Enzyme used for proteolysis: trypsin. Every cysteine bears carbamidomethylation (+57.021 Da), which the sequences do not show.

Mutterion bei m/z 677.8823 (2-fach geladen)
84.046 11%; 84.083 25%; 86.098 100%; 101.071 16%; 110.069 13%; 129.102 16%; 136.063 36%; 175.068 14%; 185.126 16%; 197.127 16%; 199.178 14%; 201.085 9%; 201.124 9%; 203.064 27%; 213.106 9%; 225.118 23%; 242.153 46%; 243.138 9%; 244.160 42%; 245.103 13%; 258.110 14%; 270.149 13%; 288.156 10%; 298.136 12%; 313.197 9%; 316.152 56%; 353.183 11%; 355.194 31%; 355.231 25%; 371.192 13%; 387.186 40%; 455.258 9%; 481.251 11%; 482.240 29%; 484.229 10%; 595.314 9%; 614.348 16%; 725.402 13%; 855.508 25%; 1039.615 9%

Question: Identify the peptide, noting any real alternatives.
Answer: SDIALIQIQEPK
Confidence: 99%
Alternatives: nothing close

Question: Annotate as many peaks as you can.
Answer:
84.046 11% immonium E-H2O; 84.083 25% immonium K-NH3; 86.098 100% immonium L/I; 101.071 16% immonium Q; 110.069 13% n/a; 129.102 16% y1-H2O+; 136.063 36% n/a; 175.068 14% a2+; 185.126 16% int. IA; 197.127 16% n/a; 199.178 14% n/a; 201.085 9% n/a; 201.124 9% n/a; 203.064 27% b2+; 213.106 9% n/a; 225.118 23% n/a; 242.153 46% int. IQ; 243.138 9% n/a; 244.160 42% y2+; 245.103 13% n/a; 258.110 14% int. QE; 270.149 13% n/a; 288.156 10% a3+; 298.136 12% b3-H2O+; 313.197 9% n/a; 316.152 56% b3+; 353.183 11% int. IQE-H2O; 355.194 31% y3-H2O+; 355.231 25% int. LIQ; 371.192 13% int. IQE; 387.186 40% b4+; 455.258 9% n/a; 481.251 11% n/a; 482.240 29% n/a; 484.229 10% y4-NH3+; 595.314 9% n/a; 614.348 16% y5+; 725.402 13% n/a; 855.508 25% y7+; 1039.615 9% y9+

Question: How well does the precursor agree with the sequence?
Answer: Calc. m/z 677.8825, error -0.2 ppm.

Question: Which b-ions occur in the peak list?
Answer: b2, b3 and b4.

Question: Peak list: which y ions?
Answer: y2, y5, y7 and y9.